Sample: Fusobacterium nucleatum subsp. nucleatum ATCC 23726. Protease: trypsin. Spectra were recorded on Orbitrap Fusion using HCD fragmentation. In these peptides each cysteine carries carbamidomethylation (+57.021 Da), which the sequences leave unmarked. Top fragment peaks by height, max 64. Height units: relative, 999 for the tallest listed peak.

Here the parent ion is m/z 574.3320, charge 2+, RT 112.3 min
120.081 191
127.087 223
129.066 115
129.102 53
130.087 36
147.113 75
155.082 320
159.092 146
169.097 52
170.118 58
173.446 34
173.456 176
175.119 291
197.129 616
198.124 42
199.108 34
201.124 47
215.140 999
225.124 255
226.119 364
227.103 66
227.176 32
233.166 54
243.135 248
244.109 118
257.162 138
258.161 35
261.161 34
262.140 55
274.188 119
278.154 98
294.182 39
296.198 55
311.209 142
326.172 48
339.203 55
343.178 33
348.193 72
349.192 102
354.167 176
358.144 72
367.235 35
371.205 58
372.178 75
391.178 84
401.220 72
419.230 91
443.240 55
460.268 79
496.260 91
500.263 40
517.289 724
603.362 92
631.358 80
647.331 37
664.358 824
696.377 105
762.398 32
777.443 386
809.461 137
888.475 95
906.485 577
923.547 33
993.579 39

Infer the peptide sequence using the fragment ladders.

The precursor, m/z 574.3320 with charge state 2+, has neutral mass 1146.649 Da.

y series, C-terminal end first, starting from the mass of water plus a proton (19.018):
y1 147.113: +128.095 = K
y2 278.154: +131.041 = M
y3 349.192: +71.038 = A
y4 496.260: +147.068 = F
y6 696.377: +200.117 = perhaps L/I + S, or T + V (order unknown)
y7 809.461: +113.084 = L/I
y9 993.579: +184.118 = perhaps A + L/I (order unknown)
What remains between the final y ion and the whole peptide (MH+)? 154.08 = perhaps G + P (order unknown)

b series | from N-terminus | start H+ (1.007):
b2 155.082: +154.075 = perhaps G + P (order unknown)
b3 226.119: +71.037 = A
b4 339.203: +113.084 = L/I

Combined: [gap 154.075]ALL[gap 200.117]FAMK. These steps give only the mass of each gap. Any L could be I.

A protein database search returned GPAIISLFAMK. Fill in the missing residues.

154.075: GP, 154.074 by calculation
200.117: SL, 200.116 by calculation
Peptide mass: 1146.647 Da (calculated).

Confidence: 99%
Matched peaks: 120.081 -> immonium F, 127.087 -> a2+, 129.102 -> y1-H2O+, 130.087 -> y1-NH3+, 147.113 -> y1+, 155.082 -> b2+, 198.124 -> a3+, 226.119 -> b3+, 278.154 -> y2+, 311.209 -> a4+, 339.203 -> b4+, 349.192 -> y3+, 496.260 -> y4+, 696.377 -> y6+, 809.461 -> y7+, 993.579 -> y9+
Further peaks fit a co-eluting peptide: EIELFGWVR (2+, m/z 574.81): 175.119 -> y1+, 243.135 -> b2+, 274.188 -> y2+, 372.178 -> b3+, 460.268 -> y3+, 517.289 -> y4+, 664.358 -> y5+, 777.443 -> y6+, 906.485 -> y7+